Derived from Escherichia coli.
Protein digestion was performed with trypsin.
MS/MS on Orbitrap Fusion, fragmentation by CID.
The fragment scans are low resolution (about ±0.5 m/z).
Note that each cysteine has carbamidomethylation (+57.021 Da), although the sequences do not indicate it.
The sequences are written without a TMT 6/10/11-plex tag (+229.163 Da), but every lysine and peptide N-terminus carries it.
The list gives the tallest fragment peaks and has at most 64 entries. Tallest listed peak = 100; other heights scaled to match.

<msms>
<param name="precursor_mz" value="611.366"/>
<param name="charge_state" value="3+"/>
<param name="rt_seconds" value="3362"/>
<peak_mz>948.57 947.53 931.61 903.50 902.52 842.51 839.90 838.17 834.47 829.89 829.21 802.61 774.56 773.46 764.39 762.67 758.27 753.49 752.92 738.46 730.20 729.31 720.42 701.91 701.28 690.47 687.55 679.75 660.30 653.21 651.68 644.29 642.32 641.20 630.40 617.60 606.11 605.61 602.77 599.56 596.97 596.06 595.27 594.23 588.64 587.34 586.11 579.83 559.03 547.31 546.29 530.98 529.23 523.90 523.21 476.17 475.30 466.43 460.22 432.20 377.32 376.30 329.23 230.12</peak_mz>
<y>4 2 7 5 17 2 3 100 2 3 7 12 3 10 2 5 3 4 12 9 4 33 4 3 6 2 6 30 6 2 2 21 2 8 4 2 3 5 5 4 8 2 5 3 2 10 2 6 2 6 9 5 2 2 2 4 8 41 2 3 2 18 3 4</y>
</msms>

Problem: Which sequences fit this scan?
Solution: VTTVVIDDDVAVK
Reliability: very high, 99%

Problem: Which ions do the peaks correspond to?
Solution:
729.31: b5 or b12++
679.75: b11++
644.29: b10++
376.30: y1
752.92: y12++
546.29: y3
475.30: y2
630.40: b4
329.23: b1
701.91: y11++
377.32: y1 isotope
842.51: b6

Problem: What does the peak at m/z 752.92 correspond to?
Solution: The ion y12++ accounts for m/z 752.92: the last 12 residues (TTVVIDDDVAVK), charge 2+.

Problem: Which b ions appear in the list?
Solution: b1, b4, b6, b10 and b11.